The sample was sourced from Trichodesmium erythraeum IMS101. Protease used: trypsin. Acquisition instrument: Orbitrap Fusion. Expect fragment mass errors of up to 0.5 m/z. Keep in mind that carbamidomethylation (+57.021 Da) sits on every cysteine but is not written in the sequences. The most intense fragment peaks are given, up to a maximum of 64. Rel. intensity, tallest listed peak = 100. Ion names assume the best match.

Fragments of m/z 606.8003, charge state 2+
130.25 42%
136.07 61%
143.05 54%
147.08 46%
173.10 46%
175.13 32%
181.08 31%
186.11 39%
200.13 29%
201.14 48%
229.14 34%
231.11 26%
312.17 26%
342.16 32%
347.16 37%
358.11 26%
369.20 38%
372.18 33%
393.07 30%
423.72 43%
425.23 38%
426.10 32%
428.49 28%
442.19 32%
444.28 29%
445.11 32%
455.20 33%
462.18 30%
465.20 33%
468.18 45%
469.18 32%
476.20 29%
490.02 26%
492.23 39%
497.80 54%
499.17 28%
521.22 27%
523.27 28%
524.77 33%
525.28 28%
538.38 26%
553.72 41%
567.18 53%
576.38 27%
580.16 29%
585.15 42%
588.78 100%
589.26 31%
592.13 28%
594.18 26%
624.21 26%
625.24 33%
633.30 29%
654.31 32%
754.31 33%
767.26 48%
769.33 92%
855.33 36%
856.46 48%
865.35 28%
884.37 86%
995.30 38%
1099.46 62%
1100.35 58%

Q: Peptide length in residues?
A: 10 residues in total.

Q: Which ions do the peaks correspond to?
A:
mz,ion
147.08,y1 +K
492.23,y4 +MTL
769.33,y6 +YN
884.37,y7 +D
1099.46,y9 +SQ
201.14,b2 +IS
444.28,b4 +QD
312.17,b3-NH3
173.10,a2
589.26,b5-H2O or y5-NH3
136.07,Y immonium

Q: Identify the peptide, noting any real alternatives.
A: ISQDYNMTLK
Confidence in the match: 99%

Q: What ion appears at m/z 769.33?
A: Ion: y6. m/z: 769.33. Corresponds to the last 6 residues (YNMTLK), charge 1+.

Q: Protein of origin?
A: Phosphate-binding protein (Tery_3537, Q10YQ0), residues 349 to 358.

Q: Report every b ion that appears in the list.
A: b2 and b4.

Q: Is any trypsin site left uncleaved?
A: No missed sites.